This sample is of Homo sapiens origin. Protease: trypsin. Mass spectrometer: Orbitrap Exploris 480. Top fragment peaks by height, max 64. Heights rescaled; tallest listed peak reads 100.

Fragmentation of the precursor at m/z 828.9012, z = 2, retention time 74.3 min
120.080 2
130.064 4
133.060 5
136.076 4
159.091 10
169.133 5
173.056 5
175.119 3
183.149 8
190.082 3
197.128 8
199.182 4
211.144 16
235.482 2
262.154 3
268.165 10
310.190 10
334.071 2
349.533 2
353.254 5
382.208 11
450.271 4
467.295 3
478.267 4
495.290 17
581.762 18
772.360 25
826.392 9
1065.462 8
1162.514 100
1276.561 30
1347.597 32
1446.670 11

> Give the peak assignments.
- y1 +R, 175.119
- y8, 1065.462
- y9 +P, 1162.514
- y9++, 581.762
- y10 +N, 1276.561
- y11 +A, 1347.597
- y12 +V, 1446.670
- y13++ +P, 772.360
- b2 +LP, 211.144
- b5 +VAN, 495.290
- b5-NH3, 478.267
- a2, 183.149
- a5, 467.295
- internal PV-CO, 169.133
- internal PV, 197.128
- internal PVA, 268.165
- internal PVAN, 382.208
- imm(W), 159.091

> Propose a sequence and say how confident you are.
1. LPVANPQAC(+45.99)ENWLR (99%)

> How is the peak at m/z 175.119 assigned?
Ion y1 is the peak at m/z 175.119: the last residue (R), charge 1+.

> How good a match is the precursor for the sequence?
The deviation from the calculated m/z of 828.9029 is -2.0 ppm.